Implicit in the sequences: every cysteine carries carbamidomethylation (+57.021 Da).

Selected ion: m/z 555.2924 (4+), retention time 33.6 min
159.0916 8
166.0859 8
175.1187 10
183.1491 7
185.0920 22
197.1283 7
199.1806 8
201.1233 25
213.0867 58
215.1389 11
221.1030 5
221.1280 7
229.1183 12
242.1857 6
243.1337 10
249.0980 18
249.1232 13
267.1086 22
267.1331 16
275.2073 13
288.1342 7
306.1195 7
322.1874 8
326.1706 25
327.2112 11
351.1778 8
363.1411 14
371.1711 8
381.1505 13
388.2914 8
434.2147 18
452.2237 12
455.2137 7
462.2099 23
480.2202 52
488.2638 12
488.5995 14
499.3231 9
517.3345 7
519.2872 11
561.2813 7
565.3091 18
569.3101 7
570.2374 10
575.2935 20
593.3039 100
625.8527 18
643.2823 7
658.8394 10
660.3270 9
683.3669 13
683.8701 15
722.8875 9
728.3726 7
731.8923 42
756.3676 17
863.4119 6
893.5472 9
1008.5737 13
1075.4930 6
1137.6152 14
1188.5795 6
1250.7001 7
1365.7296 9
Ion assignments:
275.2073  y(2)
388.2914  y(3)
517.3345  y(4)
893.5472  y(7)
1008.5737  y(8)
1137.6152  y(9)
569.3101  y(9) 2+
1250.7001  y(10)
625.8527  y(10) 2+
1365.7296  y(11)
683.3669  y(11) 2+
731.8923  y(12) 2+
488.2638  y(12) 3+
267.1086  b(2)
381.1505  b(4)
480.2202  b(5)
593.3039  b(6)
756.3676  b(7)
499.3231  y(4)-H2O
722.8875  y(12)-H2O 2+
249.0980  b(2)-H2O
306.1195  b(3)-H2O
363.1411  b(4)-H2O
462.2099  b(5)-H2O
575.2935  b(6)-H2O
452.2237  a(5)
565.3091  a(6)
728.3726  a(7)
185.0920  PD-CO internal
201.1233  DL-CO internal
213.0867  PD internal
215.1389  LE-CO internal
221.1280  TF-CO internal
229.1183  DL internal
242.1857  LK internal
243.1337  LE internal
249.1232  TF internal
326.1706  PDL internal
351.1778  HGGV internal
455.2137  PDLE internal
570.2374  PDLED internal
488.5995  y(12) 3+ M+1
683.8701  y(11) 2+ M+1
Ranking:
1) EHGGVLYPDLEDTFKELKK, 99%
Modifications: none | Molecular formula: C101H156N24O32 | Monoisotopic mass: 2217.1317 Da | Explained intensity: 81% | Bond coverage: 13 of 18 | Source protein: HAD hydrolase, family IA, variant 1 (gph_1, C7G901) | Protein positions: 85-103 | Precursor neutral mass: 2217.140 Da

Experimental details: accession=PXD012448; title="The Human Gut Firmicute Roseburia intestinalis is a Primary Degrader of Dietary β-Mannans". Species of origin: Roseburia intestinalis L1-82. The sample: strain: L1-82; genome: PRJNA30005; medium: YCFA with 0.5% acetylated galactoglucomannan; time: mid-exponential phase. The protein sample was treated with trypsin for digestion. Run on Q Exactive, fragmented with HCD.